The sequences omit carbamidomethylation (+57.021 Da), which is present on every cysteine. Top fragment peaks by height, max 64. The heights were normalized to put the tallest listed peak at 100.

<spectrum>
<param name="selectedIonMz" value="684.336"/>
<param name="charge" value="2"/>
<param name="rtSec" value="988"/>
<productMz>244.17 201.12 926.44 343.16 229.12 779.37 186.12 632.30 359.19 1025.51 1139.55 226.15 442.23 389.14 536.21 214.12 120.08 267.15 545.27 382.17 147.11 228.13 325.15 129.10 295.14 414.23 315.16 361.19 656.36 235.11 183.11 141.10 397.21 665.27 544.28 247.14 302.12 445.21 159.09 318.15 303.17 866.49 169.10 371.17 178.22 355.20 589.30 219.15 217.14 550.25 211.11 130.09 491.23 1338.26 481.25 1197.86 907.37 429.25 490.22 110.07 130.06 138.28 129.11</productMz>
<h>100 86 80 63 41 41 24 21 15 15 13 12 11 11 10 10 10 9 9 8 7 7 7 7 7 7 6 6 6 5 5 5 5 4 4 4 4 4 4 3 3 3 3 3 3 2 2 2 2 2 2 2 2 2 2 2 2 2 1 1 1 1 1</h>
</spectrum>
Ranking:
1) DLNVFFSWDPK: 0.99
PTMs: none; Theoretical neutral mass: 1366.6558 Da; Bonds covered: 9 of 10; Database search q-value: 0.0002; Order not fixed by the main ion series: D1-L2
Peak assignments:
y2: 244.17
a2: 201.12
y7: 926.44
b3: 343.16
b2: 229.12
y6: 779.37
int. NV-28: 186.12
y5: 632.30
y3: 359.19
y8: 1025.51
y9: 1139.55
y2-18: 226.15
b4: 442.23
int. FSWD: 536.21
int. NV: 214.12
imm. F: 120.08
int. FF-28: 267.15
y4: 545.27
int. FFS: 382.17
y1: 147.11
int. LN: 228.13
b3-18: 325.15
y1-18: 129.10
int. FF: 295.14
a4: 414.23
a3: 315.16
int. NVF: 361.19
int. FS: 235.11
int. VF: 247.14
int. WD: 302.12
imm. W: 159.09
b5: 589.30
int. VF-28: 219.15
b2-18: 211.11
y1-17: 130.09
int. VFFS: 481.25

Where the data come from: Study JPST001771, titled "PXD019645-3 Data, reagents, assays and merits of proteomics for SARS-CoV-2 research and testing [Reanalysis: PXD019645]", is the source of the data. Sample conditions: material: cells. Proteolysis: trypsin. The mass spectrometer was Orbitrap Fusion Lumos.